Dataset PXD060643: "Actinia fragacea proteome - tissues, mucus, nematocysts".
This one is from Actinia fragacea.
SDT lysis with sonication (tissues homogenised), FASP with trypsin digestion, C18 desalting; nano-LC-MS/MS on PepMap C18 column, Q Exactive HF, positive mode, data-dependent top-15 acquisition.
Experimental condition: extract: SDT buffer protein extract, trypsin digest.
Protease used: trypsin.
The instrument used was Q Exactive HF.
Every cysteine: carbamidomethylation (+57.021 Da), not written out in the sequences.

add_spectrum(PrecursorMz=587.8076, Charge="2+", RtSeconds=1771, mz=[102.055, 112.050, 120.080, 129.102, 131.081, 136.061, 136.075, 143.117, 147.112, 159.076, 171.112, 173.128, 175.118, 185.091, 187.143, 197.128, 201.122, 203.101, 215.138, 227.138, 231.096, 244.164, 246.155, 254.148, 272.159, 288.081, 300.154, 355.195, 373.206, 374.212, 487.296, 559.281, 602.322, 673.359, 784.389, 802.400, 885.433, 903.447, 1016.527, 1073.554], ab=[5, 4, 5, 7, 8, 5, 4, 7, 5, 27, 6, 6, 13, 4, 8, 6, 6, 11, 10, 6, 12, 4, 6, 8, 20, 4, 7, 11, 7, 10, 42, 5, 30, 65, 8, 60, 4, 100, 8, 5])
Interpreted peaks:
175.118	y1 +R
246.155	y2 +A
374.212	y3 +Q
487.296	y4 +L
602.322	y5 +D
673.359	y6 +A
802.400	y7 +E
903.447	y8 +T
1016.527	y9 +L
1073.554	y10 +G
159.076	b2 +TG
272.159	b3 +L
373.206	b4 +T
784.389	y7-H2O
885.433	y8-H2O
254.148	b3-H2O
355.195	b4-H2O
131.081	a2
244.164	a3
143.117	int GL-CO
171.112	int GL
187.143	int LT-CO
197.128	int LT-H2O
203.101	int TE-CO
215.138	int LT
231.096	int TE
300.154	int ADL
102.055	imm E
Best hit: TGLTEADLQAR
Match probability: 99%
Also possible: nothing close
Intensity explained: 89%
Cleavages seen: 10 of 10
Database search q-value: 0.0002
Neutral mass: 1173.601 Da
Termini: one end was not made by the enzyme
Stretches of unproven order: none